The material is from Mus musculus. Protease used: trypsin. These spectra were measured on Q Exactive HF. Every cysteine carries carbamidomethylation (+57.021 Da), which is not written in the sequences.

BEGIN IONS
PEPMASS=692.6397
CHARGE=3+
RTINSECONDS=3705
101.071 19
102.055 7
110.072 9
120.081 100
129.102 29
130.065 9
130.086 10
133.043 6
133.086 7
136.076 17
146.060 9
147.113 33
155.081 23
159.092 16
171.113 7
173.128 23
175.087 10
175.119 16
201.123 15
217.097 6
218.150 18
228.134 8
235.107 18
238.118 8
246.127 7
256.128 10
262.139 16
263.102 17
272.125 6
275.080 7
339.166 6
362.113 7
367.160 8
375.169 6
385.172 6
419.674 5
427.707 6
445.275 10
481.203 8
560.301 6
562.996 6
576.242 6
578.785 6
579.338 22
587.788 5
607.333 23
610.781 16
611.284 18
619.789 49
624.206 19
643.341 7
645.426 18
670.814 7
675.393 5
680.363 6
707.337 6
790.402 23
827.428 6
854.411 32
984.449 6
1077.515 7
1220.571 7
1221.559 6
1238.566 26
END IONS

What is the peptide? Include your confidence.
FDSNCITPGTEFM[Oxidation]DNLAK, 0.99

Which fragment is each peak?
* 147.113 = y1
* 218.150 = y2
* 445.275 = y4
* 560.301 = y5
* 707.337 = y6
* 854.411 = y7
* 427.707 = y7^2+
* 1238.566 = y11
* 619.789 = y11^2+
* 263.102 = b2
* 624.206 = b5
* 129.102 = y1-H2O
* 130.086 = y1-NH3
* 201.123 = y2-NH3
* 643.341 = y6-CH4SO
* 790.402 = y7-CH4SO
* 1077.515 = y10-CH4SO
* 1220.571 = y11-H2O
* 587.788 = y11-CH4SO^2+
* 610.781 = y11-H2O^2+
* 235.107 = a2
* 155.081 = PG internal
* 228.134 = NL internal
* 238.118 = TPG-H2O internal
* 256.128 = TPG internal
* 275.080 = NC internal
* 362.113 = SNC internal
* 375.169 = CIT internal
* 385.172 = PGTE internal
* 102.055 = E immonium
* 120.081 = F immonium
* 133.043 = C(cam) immonium
* 611.284 = y11-H2O^2+ iso1